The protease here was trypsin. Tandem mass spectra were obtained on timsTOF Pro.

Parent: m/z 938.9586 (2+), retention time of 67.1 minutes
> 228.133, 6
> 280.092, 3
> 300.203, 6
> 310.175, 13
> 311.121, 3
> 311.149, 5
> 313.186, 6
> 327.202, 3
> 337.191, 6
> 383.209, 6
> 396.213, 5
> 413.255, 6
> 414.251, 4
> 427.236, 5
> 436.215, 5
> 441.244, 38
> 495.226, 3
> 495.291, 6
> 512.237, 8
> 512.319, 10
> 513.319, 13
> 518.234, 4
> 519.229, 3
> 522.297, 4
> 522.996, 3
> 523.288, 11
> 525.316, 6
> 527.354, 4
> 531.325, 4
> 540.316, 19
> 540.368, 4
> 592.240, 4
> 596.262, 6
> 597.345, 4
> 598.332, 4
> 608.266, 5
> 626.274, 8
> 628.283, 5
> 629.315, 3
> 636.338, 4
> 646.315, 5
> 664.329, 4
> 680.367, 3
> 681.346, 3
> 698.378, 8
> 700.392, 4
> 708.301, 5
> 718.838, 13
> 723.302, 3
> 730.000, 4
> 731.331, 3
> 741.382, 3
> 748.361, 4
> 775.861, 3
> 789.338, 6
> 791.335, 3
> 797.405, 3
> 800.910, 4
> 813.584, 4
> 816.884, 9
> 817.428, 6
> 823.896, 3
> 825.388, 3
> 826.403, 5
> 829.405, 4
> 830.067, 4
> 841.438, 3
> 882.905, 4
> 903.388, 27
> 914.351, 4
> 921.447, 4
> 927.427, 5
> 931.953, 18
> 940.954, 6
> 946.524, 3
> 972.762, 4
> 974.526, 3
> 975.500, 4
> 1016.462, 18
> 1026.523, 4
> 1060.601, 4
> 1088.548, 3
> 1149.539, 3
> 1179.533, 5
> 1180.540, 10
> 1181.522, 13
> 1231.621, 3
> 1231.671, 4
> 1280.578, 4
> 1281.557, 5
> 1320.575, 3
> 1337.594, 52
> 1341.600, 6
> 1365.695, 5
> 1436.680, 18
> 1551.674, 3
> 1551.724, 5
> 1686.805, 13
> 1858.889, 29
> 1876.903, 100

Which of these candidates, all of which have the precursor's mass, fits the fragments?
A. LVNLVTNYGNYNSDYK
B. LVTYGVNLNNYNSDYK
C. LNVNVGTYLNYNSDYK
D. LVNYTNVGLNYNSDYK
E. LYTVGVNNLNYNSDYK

Selected: C, LNVNVGTYLNYNSDYK. Ion matches (b and y): 9 for A, 7 for B, 21 for C, 10 for D and 8 for E.

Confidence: confident, 99%
Peak identities:
228.133 → b_2
310.175 → y_2
313.186 → internal VNV
327.202 → b_3
441.244 → b_4
512.237 → y_4
512.319 → a_5
522.297 → b_5-18
523.288 → b_5-17
540.316 → b_5
597.345 → b_6
608.266 → y_5-18
626.274 → y_5
680.367 → b_7-18
681.346 → b_7-17
698.378 → b_7
718.838 → y_12^2
775.861 → y_13^2
789.338 → y_6
816.884 → y_14-17^2
825.388 → y_14^2
903.388 → y_7
974.526 → b_9
1016.462 → y_8
1179.533 → y_9
1280.578 → y_10
1320.575 → y_11-17
1337.594 → y_11
1365.695 → b_12
1436.680 → y_12
1876.903 → p